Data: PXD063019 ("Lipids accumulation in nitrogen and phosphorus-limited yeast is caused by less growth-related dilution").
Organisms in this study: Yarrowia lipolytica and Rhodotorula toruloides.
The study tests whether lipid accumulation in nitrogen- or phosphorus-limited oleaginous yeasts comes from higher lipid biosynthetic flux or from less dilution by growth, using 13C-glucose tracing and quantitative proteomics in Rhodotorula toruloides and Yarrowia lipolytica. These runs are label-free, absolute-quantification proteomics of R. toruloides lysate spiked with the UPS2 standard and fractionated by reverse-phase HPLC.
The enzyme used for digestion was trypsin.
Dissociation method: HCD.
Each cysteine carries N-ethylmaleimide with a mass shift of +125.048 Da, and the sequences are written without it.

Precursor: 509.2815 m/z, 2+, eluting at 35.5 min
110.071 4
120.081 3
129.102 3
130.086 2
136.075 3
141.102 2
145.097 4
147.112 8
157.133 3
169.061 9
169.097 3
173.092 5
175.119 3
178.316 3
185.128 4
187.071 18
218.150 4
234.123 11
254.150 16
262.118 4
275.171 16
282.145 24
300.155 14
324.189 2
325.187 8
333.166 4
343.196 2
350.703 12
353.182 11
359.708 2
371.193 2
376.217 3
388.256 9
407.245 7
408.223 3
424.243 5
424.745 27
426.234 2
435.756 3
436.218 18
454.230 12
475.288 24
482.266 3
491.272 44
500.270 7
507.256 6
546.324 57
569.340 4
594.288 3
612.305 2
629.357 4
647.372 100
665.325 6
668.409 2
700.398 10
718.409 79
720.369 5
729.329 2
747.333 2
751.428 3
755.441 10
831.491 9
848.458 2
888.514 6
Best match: EGLATASIGAK (99%)
PTMs: none
Calculated monoisotopic mass: 1016.5502 Da
Precursor error: -1.7 ppm
Bonds covered: 10 of 10
Annotation:
mz,ion
647.372,y7
718.409,y8
546.324,y6
282.145,b3-H2O
475.288,y5
187.071,b2
275.171,y3
300.155,b3
350.703,y8-H2O++
454.230,b5-H2O
353.182,b4-H2O
700.398,y8-H2O
831.491,y9
169.061,b2-H2O
388.256,y4
147.112,y1
407.245,y9-H2O++
888.514,y10
173.092,AT internal
629.357,y7-H2O
218.150,y2
145.097,AT-CO internal
185.128,LA internal
157.133,LA-CO internal
129.102,y1-H2O
435.756,y10-H2O++
130.086,y1-NH3
359.708,y8++
371.193,b4
324.189,y7++
343.196,a4
612.305,b7-H2O